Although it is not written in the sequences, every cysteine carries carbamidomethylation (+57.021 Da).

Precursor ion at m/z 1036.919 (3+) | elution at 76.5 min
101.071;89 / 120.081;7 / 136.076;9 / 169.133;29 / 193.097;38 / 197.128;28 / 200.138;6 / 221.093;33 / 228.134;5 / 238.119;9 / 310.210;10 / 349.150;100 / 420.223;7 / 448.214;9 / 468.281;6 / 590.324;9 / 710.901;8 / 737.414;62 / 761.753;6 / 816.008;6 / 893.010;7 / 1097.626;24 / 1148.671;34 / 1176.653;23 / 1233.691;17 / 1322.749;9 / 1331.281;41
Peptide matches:
1) GYQVPVLGTPSLLGQSLLHGQLIPTTGPVR[+10.0083] [60%]
Measured neutral mass: 3107.735 Da
Identified fragments:
101.071;89 [imm. Q] / 120.081;7 [?] / 136.076;9 [imm. Y] / 169.133;29 [internal-VP-CO] / 193.097;38 [a2] / 197.128;28 [internal-VP] / 200.138;6 [internal-QV-CO] / 221.093;33 [b2] / 228.134;5 [internal-QV] / 238.119;9 [?] / 310.210;10 [internal-PVL] / 349.150;100 [b3] / 420.223;7 [a4] / 448.214;9 [b4] / 468.281;6 [internal-PVLGT] / 590.324;9 [?] / 710.901;8 [?] / 737.414;62 [y7] / 761.753;6 [?] / 816.008;6 [?] / 893.010;7 [?] / 1097.626;24 [y21²⁺] / 1148.671;34 [y11] / 1176.653;23 [y23²⁺] / 1233.691;17 [?] / 1322.749;9 [y26-NH3²⁺] / 1331.281;41 [y26²⁺]

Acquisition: Sample organism: Homo sapiens. enzyme=trypsin. Acquired on Q Exactive with HCD.